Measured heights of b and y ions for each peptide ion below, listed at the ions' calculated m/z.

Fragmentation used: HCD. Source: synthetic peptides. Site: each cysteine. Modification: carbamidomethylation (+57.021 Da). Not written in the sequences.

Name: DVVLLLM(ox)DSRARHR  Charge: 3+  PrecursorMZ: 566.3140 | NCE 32
175.1190,351 "y1"
215.1026,999 "b2"
312.1779,55 "y2"
314.1711,555 "b3"
391.7282,426 "y6 2+"
427.2551,185 "b4"
449.2417,55 "y7 2+"
522.7594,92 "y8 2+"
579.3015,333 "y9 2+"
579.8130,185 "b10 2+"
615.3315,19 "b11 2+"
635.8435,500 "y10 2+"
692.3855,759 "y11 2+"
693.3821,185 "b12 2+"
741.9197,462 "y12 2+"
761.9116,37 "b13 2+"

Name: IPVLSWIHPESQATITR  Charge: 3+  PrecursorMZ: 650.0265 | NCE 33
175.1190,100 "y1"
211.1441,290 "b2"
276.1666,30 "y2"
310.2125,250 "b3"
389.2507,30 "y3"
423.2966,30 "b4"
473.7791,10 "b8 2+"
490.2984,60 "y4"
501.7644,280 "y9 2+"
570.2938,360 "y10 2+"
626.8359,80 "y11 2+"
689.3940,40 "y6"
696.4079,80 "b6"
719.8755,120 "y12 2+"
763.3915,519 "y13 2+"
776.4261,170 "y7"
819.9335,969 "y14 2+"
869.4678,430 "y15 2+"
887.4803,20 "b16 2+"
905.4687,100 "y8"
917.9941,240 "y16 2+"
946.5509,10 "b8"
1002.5214,999 "y9"
1139.5803,320 "y10"
1252.6644,50 "y11"
1525.7758,10 "y13"

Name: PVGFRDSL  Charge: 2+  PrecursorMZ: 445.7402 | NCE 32
132.1019,20 "y1"
197.1284,80 "b2"
219.1339,10 "y2"
254.1499,10 "b3"
490.2620,20 "y4"
637.3304,40 "y5"
694.3519,999 "y6"
759.3784,10 "b7"
793.4203,569 "y7"